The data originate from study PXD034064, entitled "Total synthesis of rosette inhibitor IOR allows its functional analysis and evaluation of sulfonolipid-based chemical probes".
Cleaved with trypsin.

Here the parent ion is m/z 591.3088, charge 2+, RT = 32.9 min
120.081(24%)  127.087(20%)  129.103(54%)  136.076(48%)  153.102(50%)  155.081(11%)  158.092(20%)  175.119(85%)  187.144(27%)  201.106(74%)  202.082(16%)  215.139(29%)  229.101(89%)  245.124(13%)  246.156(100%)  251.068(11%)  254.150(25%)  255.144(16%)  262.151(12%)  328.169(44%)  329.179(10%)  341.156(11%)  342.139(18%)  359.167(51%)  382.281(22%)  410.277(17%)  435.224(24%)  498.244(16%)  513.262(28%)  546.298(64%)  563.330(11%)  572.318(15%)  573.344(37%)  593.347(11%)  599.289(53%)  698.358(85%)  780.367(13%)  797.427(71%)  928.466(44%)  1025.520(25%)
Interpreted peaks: 175.119 -> y1, 246.156 -> y2, 498.244 -> y4, 599.289 -> y5, 698.358 -> y6, 797.427 -> y7, 928.466 -> y8, 1025.520 -> y9, 513.262 -> y9²⁺, 254.150 -> b3, 158.092 -> y1-NH3, 129.103 -> a2, 201.106 -> int(PM-CO), 229.101 -> int(PM), 328.169 -> int(VPM)
Assignment: GVPMVVTHDAR
ID confidence: high, 99%
Other candidates: none found
Molecular formula: C50H84N16O15S
Precursor error: +0.7 ppm
Bonds covered: 8 of 10
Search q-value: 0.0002
Protein match: 40S ribosomal protein S4 (PTSG_09663, F2ULM6)
Residues: 135-145
Species: Salpingoeca rosetta
Neutral mass: 1180.603 Da
Order taken from the database: G1-V2, H8-D9